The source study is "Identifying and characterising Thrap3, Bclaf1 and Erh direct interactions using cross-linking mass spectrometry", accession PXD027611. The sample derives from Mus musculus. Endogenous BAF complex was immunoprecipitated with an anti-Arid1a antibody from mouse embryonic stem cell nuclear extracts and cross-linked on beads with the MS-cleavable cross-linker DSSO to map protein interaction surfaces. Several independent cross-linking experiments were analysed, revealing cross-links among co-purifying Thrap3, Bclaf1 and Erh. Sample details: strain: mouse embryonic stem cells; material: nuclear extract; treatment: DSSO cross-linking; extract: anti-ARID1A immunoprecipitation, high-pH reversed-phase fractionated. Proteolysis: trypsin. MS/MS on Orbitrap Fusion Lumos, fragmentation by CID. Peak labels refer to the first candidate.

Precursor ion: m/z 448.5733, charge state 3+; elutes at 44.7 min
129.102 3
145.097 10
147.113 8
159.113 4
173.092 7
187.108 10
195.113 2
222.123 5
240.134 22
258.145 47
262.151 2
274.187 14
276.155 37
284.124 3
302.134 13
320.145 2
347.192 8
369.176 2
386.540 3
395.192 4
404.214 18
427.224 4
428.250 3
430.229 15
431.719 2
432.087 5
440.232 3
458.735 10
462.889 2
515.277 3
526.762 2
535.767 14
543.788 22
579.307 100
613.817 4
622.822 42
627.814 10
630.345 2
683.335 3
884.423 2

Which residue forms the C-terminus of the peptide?
It is arginine (R).

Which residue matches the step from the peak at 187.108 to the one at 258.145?
Delta = 71.037; match: alanine (A) (residue mass 71.037).

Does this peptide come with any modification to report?
No, none.

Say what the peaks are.
y2: 274.187
y3 2+: 195.113
y7 2+: 458.735
y8 2+: 515.277
y9 2+: 543.788
y10 2+: 579.307
y10 3+: 386.540
y11 2+: 622.822
b2: 187.108
b3: 258.145
b5: 428.250
b10 2+: 535.767
y11-H2O 2+: 613.817
b3-H2O: 240.134
b10-H2O 2+: 526.762
a2: 159.113

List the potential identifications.
VSAGIYQHVDVR
How sure: firm, 99%